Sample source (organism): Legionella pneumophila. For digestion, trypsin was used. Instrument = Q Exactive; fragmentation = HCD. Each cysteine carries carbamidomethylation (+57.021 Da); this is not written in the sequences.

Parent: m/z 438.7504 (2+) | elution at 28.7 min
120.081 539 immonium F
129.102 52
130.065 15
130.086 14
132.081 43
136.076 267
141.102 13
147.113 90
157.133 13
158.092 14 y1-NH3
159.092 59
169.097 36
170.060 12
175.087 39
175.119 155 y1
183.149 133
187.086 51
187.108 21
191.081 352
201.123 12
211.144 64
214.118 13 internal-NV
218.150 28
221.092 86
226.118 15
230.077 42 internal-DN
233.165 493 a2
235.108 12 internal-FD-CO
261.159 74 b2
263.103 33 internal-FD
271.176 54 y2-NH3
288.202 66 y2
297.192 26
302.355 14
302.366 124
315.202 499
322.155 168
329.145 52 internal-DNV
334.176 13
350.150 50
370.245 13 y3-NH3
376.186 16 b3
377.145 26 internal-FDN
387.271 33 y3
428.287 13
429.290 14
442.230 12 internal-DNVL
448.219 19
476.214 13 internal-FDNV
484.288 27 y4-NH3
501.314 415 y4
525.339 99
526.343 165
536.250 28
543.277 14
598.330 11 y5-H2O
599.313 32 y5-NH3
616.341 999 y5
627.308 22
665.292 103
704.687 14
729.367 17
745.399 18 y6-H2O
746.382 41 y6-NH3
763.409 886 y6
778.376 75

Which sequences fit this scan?
IFDNVLR (prob. 99%)

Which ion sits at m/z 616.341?
m/z 616.341 is due to y5, that is, the last 5 residues (DNVLR), charge 1+.